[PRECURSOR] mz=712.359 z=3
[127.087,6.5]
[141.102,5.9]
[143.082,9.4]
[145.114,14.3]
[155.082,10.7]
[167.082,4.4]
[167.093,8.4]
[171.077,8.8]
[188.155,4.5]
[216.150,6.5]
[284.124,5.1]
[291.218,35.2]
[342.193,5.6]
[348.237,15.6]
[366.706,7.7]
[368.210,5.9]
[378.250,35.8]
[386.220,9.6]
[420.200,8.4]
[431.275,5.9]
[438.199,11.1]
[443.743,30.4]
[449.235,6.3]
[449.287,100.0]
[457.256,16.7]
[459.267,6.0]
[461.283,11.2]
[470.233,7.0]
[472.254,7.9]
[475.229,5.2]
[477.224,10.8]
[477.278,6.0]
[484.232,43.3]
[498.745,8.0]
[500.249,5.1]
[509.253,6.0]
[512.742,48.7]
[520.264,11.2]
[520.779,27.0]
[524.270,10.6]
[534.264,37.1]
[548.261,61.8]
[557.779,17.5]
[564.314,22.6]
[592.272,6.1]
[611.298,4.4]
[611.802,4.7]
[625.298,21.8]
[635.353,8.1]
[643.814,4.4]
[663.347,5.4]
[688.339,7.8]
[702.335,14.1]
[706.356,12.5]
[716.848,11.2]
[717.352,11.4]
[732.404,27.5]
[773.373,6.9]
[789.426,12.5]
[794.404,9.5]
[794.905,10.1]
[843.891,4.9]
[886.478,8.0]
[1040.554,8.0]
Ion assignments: 127.087 = internal-PG-CO, 155.082 = internal-PG, 188.155 = a1, 216.150 = b1, 284.124 = internal-PAD, 291.218 = y1, 366.706 = y6(2+), 378.250 = y2, 420.200 = internal-PQH[Carbamidomethyl], 431.275 = y3-H2O, 438.199 = internal-PGPAD, 443.743 = y8(2+), 449.235 = a3, 449.287 = y3, 472.254 = y9(2+), 475.229 = b7-H2O(2+), 477.224 = b3, 484.232 = b7(2+), 512.742 = b8(2+), 520.779 = y10(2+), 548.261 = b4, 564.314 = y4, 625.298 = b11(2+), 635.353 = y5, 702.335 = b13(2+), 706.356 = precursor-H2O(3+), 732.404 = y6, 773.373 = b6, 789.426 = y7, 794.404 = y15(2+), 794.905 = y15(2+) M+1, 843.891 = b16(2+), 886.478 = y8, 1040.554 = y10
Leading candidate: [iTRAQ4plex]-ATC[Carbamidomethyl]APQH[Carbamidomethyl]GAPGPGPADASK[iTRAQ4plex]
Chance of being right: 0.90
Intensity explained: 69%
Bonds covered: 16 of 18
From protein: Filamin-A (FLNA, P21333)
Protein positions: 2541-2559
Observed mass: 2134.055 Da
Order not shown by the fragments: T2-C3, P5-Q6

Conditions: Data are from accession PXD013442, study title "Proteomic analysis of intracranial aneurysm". Derived from Homo sapiens. The sample: material: brain vessel tissue; groups in itraq mix: control and three intracranial aneurysm subgroups (pooled). The proteins were cleaved with trypsin. Fragment spectra were generated by HCD and measured on LTQ Orbitrap.